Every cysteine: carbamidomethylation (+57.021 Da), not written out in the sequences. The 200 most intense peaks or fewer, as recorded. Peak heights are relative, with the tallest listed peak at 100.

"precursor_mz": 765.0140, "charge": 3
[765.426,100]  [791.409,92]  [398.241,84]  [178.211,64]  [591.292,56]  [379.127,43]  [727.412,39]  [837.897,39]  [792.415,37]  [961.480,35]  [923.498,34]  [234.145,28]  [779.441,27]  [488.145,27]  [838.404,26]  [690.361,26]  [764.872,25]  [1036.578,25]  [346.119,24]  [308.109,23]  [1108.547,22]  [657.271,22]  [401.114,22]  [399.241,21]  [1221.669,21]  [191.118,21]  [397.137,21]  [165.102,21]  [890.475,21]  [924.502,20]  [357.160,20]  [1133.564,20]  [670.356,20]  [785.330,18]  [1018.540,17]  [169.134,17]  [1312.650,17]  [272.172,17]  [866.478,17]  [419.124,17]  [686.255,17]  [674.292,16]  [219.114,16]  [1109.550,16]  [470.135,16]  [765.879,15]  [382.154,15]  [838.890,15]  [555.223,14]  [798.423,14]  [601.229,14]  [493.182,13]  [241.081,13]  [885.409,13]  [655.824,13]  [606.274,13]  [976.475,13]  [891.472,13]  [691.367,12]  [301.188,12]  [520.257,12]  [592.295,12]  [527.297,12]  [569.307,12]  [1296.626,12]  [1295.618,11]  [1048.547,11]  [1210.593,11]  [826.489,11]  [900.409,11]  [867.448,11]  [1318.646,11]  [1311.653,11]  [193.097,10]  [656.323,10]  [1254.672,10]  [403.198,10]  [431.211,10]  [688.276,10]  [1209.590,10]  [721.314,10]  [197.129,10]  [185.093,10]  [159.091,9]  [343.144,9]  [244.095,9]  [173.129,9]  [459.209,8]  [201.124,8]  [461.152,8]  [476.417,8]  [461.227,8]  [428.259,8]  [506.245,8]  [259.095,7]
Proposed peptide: EECSIPVCGQDQVTVAM[Oxidation]TPR
Assignment confidence: very strong, 99%
Calculated mass: 2292.0185 Da
Mass error: +0.7 ppm
Backbone bonds with an ion: 12 of 19
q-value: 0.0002
Observed mass: 2292.020 Da
Order not shown by the fragments: S4-I5, P6-C8, G9-Q10, M17-T18, P19-R20
Fragment assignments:
791.409,y7
591.292,y5
727.412,y7-CH4SO
837.897,y15++
792.415,y7 isotope
488.145,b4-H2O
838.404,y15++ isotope
690.361,y6
346.119,internal CGQ
657.271,internal PVCGQD
401.114,b3-H2O
890.475,y8
357.160,internal PVC
1133.564,y10
1018.540,y9
272.172,y2
419.124,b3
601.229,b5-H2O
241.081,b2-H2O
891.472,y8 isotope
691.367,y6 isotope
520.257,y4
592.295,y5 isotope
527.297,y5-CH4SO
1318.646,y12
259.095,b2
Apparently also in the isolation window: FATTFYQHLADSK, 2+, precursor 764.88. Ions: b2 219.114, y2 234.145, y6 670.356, y8 961.480, y9 1108.547, b9 1109.550, y10 1209.590

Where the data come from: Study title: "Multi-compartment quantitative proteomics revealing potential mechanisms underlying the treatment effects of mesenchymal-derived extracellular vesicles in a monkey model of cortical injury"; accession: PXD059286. This sample is of Macaca mulatta origin. Proteins were cut into peptides with trypsin. Note that the data were acquired on Orbitrap Fusion Lumos with HCD fragmentation.